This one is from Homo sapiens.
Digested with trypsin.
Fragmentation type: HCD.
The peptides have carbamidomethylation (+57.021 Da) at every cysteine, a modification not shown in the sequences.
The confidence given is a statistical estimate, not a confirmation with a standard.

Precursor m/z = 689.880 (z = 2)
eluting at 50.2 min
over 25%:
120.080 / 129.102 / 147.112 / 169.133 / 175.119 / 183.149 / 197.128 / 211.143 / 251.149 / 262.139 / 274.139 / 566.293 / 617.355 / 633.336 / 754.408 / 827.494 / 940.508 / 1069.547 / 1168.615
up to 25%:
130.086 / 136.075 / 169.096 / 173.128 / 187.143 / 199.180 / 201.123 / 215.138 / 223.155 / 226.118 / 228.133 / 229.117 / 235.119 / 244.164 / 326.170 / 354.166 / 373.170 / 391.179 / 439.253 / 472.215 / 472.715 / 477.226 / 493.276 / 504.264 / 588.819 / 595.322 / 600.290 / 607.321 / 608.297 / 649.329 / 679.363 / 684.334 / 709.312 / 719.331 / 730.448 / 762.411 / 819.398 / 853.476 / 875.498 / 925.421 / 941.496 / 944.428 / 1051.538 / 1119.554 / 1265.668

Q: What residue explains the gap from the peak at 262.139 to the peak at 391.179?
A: Delta = 129.040; match: glutamate (E) (residue mass 129.043).

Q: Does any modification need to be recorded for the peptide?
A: Negative.

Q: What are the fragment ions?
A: 129.102 (y1-H2O), 130.086 (y1-NH3), 147.112 (y1), 169.133 (PV-CO internal), 183.149 (a2), 197.128 (PV internal), 201.123 (VE-CO internal), 211.143 (b2), 223.155 (HI-CO internal), 229.117 (VE internal), 251.149 (HI internal), 262.139 (y2), 326.170 (PVE internal), 373.170 (y3-H2O), 391.179 (y3), 439.253 (b4), 493.276 (HILE internal), 504.264 (y4), 633.336 (y11^2+), 649.329 (PVESVH internal), 754.408 (y6), 762.411 (b7), 853.476 (y7), 875.498 (b8), 940.508 (y8), 1051.538 (y9-H2O), 1069.547 (y9), 1168.615 (y10), 1265.668 (y11)

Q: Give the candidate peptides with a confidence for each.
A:
1. LPVESVHILEDK (very high, 99%)

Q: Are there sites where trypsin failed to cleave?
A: No site was missed.

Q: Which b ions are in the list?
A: b2, b4, b7 and b8.

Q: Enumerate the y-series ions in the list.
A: y1, y2, y3, y4, y6, y7, y8, y9, y10 and y11.